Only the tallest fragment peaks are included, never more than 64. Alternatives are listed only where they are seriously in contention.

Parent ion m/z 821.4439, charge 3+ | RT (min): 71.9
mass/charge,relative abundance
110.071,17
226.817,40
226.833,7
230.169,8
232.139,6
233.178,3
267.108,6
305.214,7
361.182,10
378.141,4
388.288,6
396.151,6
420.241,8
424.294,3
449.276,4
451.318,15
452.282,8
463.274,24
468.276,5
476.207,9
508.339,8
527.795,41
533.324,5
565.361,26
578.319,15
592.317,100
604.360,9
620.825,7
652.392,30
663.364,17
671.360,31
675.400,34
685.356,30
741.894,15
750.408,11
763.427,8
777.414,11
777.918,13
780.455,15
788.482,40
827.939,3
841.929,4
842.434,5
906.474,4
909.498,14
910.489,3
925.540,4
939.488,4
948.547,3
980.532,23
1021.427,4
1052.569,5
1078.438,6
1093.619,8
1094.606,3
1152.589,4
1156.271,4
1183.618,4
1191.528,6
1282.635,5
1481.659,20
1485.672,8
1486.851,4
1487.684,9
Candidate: [TMTpro]-DLAAIHEEWLAEQSGGK[TMTpro]
Est. probability: 99%
Chemical formula: C97[13C]14H174N24[15N]4O34
Backbone bonds with an ion: 16 of 16
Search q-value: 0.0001
From protein: Putative fibronectin/fibrinogen-binding protein (Bd1021, Q6MP44)
Organism: Bdellovibrio bacteriovorus
Neutral mass: 2461.310 Da
Order taken from the database: none
Annotated peaks:
  110.071 imm H
  267.108 HE internal
  305.214 intact tag
  378.141 HEE-H2O internal
  396.151 HEE internal
  420.241 b1
  451.318 y1
  463.274 b6 2+
  508.339 y2
  527.795 b7 2+
  533.324 b2
  565.361 y3
  592.317 b8 2+
  604.360 b3
  652.392 y4
  675.400 b4
  685.356 b9 2+
  741.894 b10 2+
  763.427 y5-NH3
  777.414 b11 2+
  777.918 b11 2+ 13C
  780.455 y5
  788.482 b5
  841.929 b12 2+
  842.434 b12 2+ 13C
  909.498 y6
  925.540 b6
  980.532 y7
  1093.619 y8
  1183.618 b8
Likely also present: [TMTpro]-FIGMGEIDDEGR (2+, m/z 821.91): y2 232.139, y3 361.182, y4 476.207, b6 939.488, y9 1021.427, b7 1052.569, y10 1078.438, y11 1191.528, b9 1282.635

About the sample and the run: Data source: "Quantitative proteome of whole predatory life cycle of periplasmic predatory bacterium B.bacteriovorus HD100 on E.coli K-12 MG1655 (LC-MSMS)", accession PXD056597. Taxonomy: Bdellovibrio bacteriovorus HD100. Sample conditions: strain: HD100 and K-12 MG1655; material: cell pellet; genotype: wild type; medium: Ca/HEPES buffer. Proteolytic enzyme: trypsin. The data come from Orbitrap Fusion Lumos.